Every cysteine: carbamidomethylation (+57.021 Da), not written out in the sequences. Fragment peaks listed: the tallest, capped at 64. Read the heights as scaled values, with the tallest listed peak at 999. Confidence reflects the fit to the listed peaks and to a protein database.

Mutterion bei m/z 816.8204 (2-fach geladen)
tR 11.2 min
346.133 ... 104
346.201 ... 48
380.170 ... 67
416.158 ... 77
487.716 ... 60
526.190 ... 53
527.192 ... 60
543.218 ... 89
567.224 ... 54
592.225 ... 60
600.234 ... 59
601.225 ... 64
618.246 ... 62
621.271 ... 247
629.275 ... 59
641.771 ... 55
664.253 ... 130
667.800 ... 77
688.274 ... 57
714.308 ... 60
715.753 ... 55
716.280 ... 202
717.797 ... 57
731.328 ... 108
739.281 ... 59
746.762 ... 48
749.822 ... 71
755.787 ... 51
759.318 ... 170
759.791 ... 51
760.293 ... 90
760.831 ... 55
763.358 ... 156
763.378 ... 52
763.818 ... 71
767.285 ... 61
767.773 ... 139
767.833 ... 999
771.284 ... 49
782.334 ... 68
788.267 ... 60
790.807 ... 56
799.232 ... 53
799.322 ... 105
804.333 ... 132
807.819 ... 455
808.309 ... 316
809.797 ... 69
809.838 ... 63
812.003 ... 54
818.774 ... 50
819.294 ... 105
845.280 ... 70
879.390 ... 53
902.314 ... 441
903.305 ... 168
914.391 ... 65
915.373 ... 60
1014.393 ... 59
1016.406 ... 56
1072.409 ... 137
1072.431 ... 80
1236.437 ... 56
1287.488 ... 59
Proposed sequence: NSGSSQGLGGS[Phospho]PGSHSH (95%)
PTMs: phosphorylation on S11; Theoretical neutral mass: 1631.6325 Da; Precursor mass error: -3.9 ppm; Share of listed intensity explained: 59%
Matched peaks:
346.133 ... 104 b4
346.201 ... 48 unassigned
380.170 ... 67 y3
416.158 ... 77 unassigned
487.716 ... 60 y11-H3PO4++
526.190 ... 53 unassigned
527.192 ... 60 unassigned
543.218 ... 89 b6-H2O
567.224 ... 54 unassigned
592.225 ... 60 y12-NH3++
600.234 ... 59 b7-H2O
601.225 ... 64 b7-NH3
618.246 ... 62 b7
621.271 ... 247 y6
629.275 ... 59 unassigned
641.771 ... 55 unassigned
664.253 ... 130 unassigned
667.800 ... 77 unassigned
688.274 ... 57 unassigned
714.308 ... 60 b8-NH3
715.753 ... 55 unassigned
716.280 ... 202 y15++
717.797 ... 57 unassigned
731.328 ... 108 b8
739.281 ... 59 b16++
746.762 ... 48 unassigned
749.822 ... 71 unassigned
755.787 ... 51 unassigned
759.318 ... 170 unassigned
759.791 ... 51 y16++
760.293 ... 90 y16++ isotope
760.831 ... 55 unassigned
763.358 ... 156 unassigned
763.378 ... 52 unassigned
763.818 ... 71 unassigned
767.285 ... 61 unassigned
767.773 ... 139 unassigned
767.833 ... 999 precursor-H3PO4++
771.284 ... 49 unassigned
782.334 ... 68 unassigned
788.267 ... 60 y7
790.807 ... 56 unassigned
799.232 ... 53 unassigned
799.322 ... 105 unassigned
804.333 ... 132 y9-H3PO4
807.819 ... 455 precursor-H2O++
808.309 ... 316 precursor-NH3++
809.797 ... 69 unassigned
809.838 ... 63 unassigned
812.003 ... 54 unassigned
818.774 ... 50 unassigned
819.294 ... 105 unassigned
845.280 ... 70 y8
879.390 ... 53 unassigned
902.314 ... 441 y9
903.305 ... 168 unassigned
914.391 ... 65 b11-H3PO4
915.373 ... 60 unassigned
1014.393 ... 59 unassigned
1016.406 ... 56 unassigned
1072.409 ... 137 unassigned
1072.431 ... 80 y11
1236.437 ... 56 b14-NH3
1287.488 ... 59 y13

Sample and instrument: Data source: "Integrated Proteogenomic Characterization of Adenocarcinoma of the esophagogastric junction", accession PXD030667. Species sampled: Homo sapiens. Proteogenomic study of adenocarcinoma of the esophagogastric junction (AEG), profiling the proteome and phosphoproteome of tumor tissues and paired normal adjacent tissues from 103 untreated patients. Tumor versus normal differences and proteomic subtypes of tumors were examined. Enzymatic digestion was performed using trypsin. Instrument of acquisition: autoflex.